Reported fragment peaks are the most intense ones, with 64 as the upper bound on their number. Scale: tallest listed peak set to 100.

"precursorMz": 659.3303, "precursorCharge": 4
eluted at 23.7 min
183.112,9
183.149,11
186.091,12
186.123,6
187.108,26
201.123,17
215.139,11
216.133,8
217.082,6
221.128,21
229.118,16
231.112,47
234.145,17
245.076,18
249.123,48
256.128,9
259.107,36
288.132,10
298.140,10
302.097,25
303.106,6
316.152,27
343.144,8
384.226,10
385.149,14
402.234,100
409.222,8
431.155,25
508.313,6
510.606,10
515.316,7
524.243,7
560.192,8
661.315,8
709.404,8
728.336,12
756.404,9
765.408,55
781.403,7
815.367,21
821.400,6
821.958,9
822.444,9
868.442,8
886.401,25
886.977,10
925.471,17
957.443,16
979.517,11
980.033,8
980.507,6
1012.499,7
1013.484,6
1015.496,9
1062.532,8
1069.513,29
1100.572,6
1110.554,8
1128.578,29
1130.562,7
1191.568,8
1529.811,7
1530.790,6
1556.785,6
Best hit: EFGDEVSVEIPIKEHTDGHIPASK (prob. 0.90)
Chemical formula: C116H180N30O40
Explained intensity: 57%
Bond coverage: 10 of 23
Taxon: Saccharomyces cerevisiae
Stretches of unproven order: E1-V6, S7-E9, P11-K13, T16-D17, G18-H19, P21-A22, S23-K24
Peaks accounted for:
183.112,9 (unassigned)
183.149,11 (unassigned)
186.091,12 (unassigned)
186.123,6 (unassigned)
187.108,26 (VS internal)
201.123,17 (EV-CO internal)
215.139,11 (unassigned)
216.133,8 (y2-H2O+)
217.082,6 (TD internal)
221.128,21 (unassigned)
229.118,16 (EV internal)
231.112,47 (unassigned)
234.145,17 (y2+)
245.076,18 (DE internal)
249.123,48 (a2+)
256.128,9 (PAS internal)
259.107,36 (b2-H2O+)
288.132,10 (unassigned)
298.140,10 (EVS-H2O internal)
302.097,25 (GDE internal)
303.106,6 (unassigned)
316.152,27 (EVS internal)
343.144,8 (unassigned)
384.226,10 (y4-H2O+)
385.149,14 (unassigned)
402.234,100 (y4+)
409.222,8 (unassigned)
431.155,25 (b4-H2O+)
508.313,6 (unassigned)
510.606,10 (y14+++)
515.316,7 (y5+)
524.243,7 (unassigned)
560.192,8 (b5-H2O+)
661.315,8 (unassigned)
709.404,8 (y7+)
728.336,12 (unassigned)
756.404,9 (y14-H2O++)
765.408,55 (y14++)
781.403,7 (unassigned)
815.367,21 (unassigned)
821.400,6 (unassigned)
821.958,9 (y15++)
822.444,9 (unassigned)
868.442,8 (unassigned)
886.401,25 (unassigned)
886.977,10 (unassigned)
925.471,17 (y9+)
957.443,16 (unassigned)
979.517,11 (y18++)
980.033,8 (unassigned)
980.507,6 (unassigned)
1012.499,7 (unassigned)
1013.484,6 (unassigned)
1015.496,9 (unassigned)
1062.532,8 (y10+)
1069.513,29 (unassigned)
1100.572,6 (unassigned)
1110.554,8 (unassigned)
1128.578,29 (unassigned)
1130.562,7 (unassigned)
1191.568,8 (y11+)
1529.811,7 (y14+)
1530.790,6 (unassigned)
1556.785,6 (unassigned)

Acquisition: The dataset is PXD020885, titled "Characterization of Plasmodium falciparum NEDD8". Source species: Saccharomyces cerevisiae. Digestion protease: trypsin. Tandem mass spectra were obtained on Q Exactive HF by means of HCD fragmentation.